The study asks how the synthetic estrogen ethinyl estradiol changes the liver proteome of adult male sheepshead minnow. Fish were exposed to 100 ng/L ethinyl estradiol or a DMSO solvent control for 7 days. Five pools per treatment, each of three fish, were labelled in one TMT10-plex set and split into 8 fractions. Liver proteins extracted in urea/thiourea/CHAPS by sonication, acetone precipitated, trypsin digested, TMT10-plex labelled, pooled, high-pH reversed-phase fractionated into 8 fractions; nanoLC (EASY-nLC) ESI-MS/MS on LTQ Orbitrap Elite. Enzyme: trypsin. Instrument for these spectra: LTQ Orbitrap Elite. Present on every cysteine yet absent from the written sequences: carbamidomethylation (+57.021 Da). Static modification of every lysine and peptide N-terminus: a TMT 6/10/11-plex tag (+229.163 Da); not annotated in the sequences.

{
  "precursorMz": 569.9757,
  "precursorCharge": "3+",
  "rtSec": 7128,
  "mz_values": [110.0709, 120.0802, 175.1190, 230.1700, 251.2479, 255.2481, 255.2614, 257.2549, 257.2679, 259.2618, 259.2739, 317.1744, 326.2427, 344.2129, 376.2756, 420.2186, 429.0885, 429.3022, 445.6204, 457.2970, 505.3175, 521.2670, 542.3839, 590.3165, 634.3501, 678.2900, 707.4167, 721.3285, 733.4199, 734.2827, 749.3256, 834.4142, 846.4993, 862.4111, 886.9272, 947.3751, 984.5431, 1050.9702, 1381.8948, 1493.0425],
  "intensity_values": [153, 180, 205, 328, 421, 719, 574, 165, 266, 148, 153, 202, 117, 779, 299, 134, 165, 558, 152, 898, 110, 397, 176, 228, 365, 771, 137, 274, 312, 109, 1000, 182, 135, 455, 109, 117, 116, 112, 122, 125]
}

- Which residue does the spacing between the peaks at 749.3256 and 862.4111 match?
  For a gap of 113.0855, the match is leucine or isoleucine (L/I), with residue mass 113.0841.

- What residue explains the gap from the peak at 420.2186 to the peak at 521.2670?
  It works out to 101.0484, which fits threonine (T) (residue mass 101.0477).

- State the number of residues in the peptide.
  A total of 14 residues.

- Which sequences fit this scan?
  CCAGAIIVLTTSGR - 0.99

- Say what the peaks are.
  y_1 (175.1190); cleaved tag (230.1700); int(IIV) (326.2427); y_4 (420.2186); y_5 (521.2670); y_6 (634.3501); b_4 (678.2900); a_5 (721.3285); y_7 (733.4199); b_5 (749.3256); a_6 (834.4142); y_8 (846.4993); b_6 (862.4111)

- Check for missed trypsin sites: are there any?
  The peptide contains none.

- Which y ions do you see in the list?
  y1, y4, y5, y6, y7 and y8.

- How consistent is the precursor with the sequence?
  The calculated value is m/z 569.9743, and the resulting error is +2.5 ppm.